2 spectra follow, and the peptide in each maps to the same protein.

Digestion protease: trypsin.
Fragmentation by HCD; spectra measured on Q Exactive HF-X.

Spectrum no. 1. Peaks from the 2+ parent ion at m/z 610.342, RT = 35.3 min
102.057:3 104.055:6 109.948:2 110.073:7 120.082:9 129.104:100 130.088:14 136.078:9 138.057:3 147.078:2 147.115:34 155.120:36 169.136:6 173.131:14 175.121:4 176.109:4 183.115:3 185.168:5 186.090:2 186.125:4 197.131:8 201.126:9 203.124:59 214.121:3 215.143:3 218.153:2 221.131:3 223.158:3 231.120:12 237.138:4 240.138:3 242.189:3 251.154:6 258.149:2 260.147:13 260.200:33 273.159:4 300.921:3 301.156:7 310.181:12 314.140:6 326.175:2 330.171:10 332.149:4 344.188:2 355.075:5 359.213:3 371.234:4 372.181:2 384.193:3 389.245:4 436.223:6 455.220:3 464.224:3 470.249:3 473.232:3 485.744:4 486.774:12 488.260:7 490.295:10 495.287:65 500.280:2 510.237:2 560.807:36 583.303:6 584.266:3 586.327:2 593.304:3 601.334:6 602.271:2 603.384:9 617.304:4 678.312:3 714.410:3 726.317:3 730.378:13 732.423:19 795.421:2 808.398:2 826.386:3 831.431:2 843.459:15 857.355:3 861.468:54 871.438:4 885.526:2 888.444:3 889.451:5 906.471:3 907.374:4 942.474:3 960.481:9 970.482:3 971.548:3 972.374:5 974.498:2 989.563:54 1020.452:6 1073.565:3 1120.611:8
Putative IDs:
1) VMKEELTEIK, probability 99%
Fragment assignments:
mz,ion
129.104,y1-H2O
495.287,y8++
203.124,a2
861.468,y7
989.563,y8
560.807,y9++
147.115,y1
260.200,y2
732.423,y6
843.459,y7-H2O
130.088,y1-NH3
260.147,internal-MK
231.120,b2
486.774,y8-NH3++
490.295,y4
960.481,b8
603.384,y5
197.131,internal-LT-H2O
1120.611,y9
488.260,b4
601.334,prec-H2O++
104.055,imm M
617.304,b5
371.234,y3-H2O
389.245,y3
242.189,y2-H2O
240.138,internal-KE-H2O
473.232,internal-EELT
359.213,b3
971.548,y8-H2O
215.143,internal-LT
102.057,imm E
470.249,b4-H2O
942.474,b8-H2O
1073.565,b9
714.410,y6-H2O
344.188,internal-ELT
500.280,internal-KEEL
372.181,internal-EEL
258.149,internal-KE
326.175,internal-ELT-H2O
831.431,b7

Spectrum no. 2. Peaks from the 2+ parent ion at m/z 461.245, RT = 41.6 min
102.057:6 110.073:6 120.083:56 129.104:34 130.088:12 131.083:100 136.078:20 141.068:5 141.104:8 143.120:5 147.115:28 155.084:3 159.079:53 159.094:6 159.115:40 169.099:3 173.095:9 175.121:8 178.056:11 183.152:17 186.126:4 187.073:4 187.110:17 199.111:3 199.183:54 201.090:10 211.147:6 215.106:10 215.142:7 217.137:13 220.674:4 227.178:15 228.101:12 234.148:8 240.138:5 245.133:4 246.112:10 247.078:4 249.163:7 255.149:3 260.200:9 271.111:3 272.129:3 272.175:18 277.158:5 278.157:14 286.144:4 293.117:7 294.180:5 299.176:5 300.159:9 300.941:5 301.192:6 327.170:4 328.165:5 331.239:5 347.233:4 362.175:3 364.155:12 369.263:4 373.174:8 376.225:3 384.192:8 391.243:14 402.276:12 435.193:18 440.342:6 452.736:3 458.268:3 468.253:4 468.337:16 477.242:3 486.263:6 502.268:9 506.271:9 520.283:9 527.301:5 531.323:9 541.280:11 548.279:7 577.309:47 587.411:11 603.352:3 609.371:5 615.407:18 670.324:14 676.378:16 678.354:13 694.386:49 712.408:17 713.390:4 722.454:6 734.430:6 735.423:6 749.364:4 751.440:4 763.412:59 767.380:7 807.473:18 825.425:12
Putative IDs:
1) SASVADLMK, probability 99%
Fragment assignments:
mz,ion
131.083,a2
763.412,y7
159.079,b2
577.309,y5
129.104,y1-H2O
147.115,y1
676.378,y6
278.157,y2
391.243,y3
228.101,b3-H2O
130.088,y1-NH3
246.112,b3
506.271,y4
300.159,internal-ADL
373.174,internal-SVAD
141.068,b2-H2O
327.170,b4-H2O
286.144,internal-VAD
452.736,prec-NH3++
Probably co-isolated: ILYEAAIK (2+, m/z 460.78): b2 227.178, y2 260.200, y3 331.239, y4 402.276, y5 531.323, y6 694.386, y7 807.473

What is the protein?
DNA topoisomerase 4 subunit A (parC, A0AAW8RC34, Carnobacterium divergens).

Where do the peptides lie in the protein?
SASVADLMK (201-209), VMKEELTEIK (465-474).

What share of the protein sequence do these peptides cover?
covered=19; length=822 residues; coverage=2%